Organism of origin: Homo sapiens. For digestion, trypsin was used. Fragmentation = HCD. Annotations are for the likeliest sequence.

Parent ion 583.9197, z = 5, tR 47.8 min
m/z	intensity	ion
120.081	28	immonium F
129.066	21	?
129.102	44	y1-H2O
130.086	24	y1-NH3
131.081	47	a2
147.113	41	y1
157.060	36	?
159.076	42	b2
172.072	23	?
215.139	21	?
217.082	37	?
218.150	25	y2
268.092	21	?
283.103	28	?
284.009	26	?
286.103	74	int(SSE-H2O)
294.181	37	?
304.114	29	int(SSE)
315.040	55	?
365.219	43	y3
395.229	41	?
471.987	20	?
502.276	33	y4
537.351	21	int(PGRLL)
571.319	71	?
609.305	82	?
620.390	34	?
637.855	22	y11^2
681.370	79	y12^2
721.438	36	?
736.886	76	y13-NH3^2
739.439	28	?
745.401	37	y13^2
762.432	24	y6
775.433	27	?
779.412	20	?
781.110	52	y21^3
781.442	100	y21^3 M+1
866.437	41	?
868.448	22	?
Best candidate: ASSSEIPGRLLTTLQSAQGQKFLHFAK (prob. 0.90)
Molecular formula: C130H211N37O39
Mass error: -1.5 ppm
Bonds covered: 10 of 26
Precursor neutral mass: 2914.562 Da
Stretches of unproven order: A1-S2, S3-I6, P7-L14, A17-K21, F22-L23